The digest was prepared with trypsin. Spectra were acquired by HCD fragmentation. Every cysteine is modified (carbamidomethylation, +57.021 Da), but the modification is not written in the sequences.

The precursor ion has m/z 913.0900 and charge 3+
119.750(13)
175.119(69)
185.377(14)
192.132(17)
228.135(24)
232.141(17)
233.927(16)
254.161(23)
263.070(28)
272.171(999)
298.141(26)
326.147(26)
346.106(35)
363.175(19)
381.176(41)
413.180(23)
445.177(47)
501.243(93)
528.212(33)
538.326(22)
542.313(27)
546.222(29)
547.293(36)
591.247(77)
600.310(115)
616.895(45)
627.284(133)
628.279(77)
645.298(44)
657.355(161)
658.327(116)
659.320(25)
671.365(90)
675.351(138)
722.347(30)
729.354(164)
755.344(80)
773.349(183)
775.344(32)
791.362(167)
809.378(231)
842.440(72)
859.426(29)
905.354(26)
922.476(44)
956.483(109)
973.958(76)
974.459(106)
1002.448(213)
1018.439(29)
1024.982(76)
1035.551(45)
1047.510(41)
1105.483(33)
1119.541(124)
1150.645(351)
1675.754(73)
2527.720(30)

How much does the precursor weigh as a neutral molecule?
2736.248 Da = 3 × (m/z − 1.00728).

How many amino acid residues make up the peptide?
A total of 24 residues.

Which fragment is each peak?
y1 at 175.119; VQ internal at 228.135; y2-H2O at 254.161; b2 at 263.070; y2 at 272.171; PNN internal at 326.147; b3-H2O at 346.106; PNNS internal at 413.180; b4-H2O at 445.177; y4 at 501.243; b5 at 591.247; y5 at 600.310; y6 at 729.354; b7-H2O at 773.349; b7 at 791.362; y7 at 842.440; y8 at 956.483; y17(2+) at 973.958; a9 at 974.459; b9 at 1002.448; y9 at 1119.541

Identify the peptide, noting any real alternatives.
M(+15.99)DTVQSIPNNSTNSLYNLEVNDPR (0.90)

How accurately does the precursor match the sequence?
Error -6.5 ppm vs. calculated m/z 913.0960.